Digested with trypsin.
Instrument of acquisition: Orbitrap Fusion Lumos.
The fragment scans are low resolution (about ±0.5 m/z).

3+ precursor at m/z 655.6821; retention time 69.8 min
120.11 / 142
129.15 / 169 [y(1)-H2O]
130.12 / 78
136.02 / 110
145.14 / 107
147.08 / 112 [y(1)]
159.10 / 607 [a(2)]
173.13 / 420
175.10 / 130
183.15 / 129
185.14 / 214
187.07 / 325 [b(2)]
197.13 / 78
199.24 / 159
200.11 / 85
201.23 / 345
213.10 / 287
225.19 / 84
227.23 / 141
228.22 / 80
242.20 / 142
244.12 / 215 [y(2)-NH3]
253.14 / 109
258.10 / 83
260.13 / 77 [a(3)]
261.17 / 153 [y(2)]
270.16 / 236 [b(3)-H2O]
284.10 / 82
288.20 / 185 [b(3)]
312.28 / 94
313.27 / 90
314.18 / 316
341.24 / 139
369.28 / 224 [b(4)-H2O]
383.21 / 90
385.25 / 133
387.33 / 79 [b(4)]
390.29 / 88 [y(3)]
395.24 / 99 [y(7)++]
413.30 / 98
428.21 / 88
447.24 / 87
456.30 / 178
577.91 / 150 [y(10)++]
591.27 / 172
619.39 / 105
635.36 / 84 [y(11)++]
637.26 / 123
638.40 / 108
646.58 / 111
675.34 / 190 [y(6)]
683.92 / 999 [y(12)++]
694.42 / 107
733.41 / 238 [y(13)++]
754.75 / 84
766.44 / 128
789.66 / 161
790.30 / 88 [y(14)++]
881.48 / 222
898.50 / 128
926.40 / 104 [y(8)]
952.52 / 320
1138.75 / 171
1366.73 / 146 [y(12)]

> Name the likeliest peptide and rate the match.
SVTVIVPDVEHNTLAENK
ID confidence: 0.99

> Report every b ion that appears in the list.
b2, b3 and b4.

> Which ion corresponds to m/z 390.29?
m/z 390.29 is y(3): the last 3 residues (ENK), charge 1+.

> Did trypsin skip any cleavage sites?
No missed cleavages.

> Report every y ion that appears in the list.
y1, y2, y3, y6, y7, y8, y10, y11, y12, y13 and y14.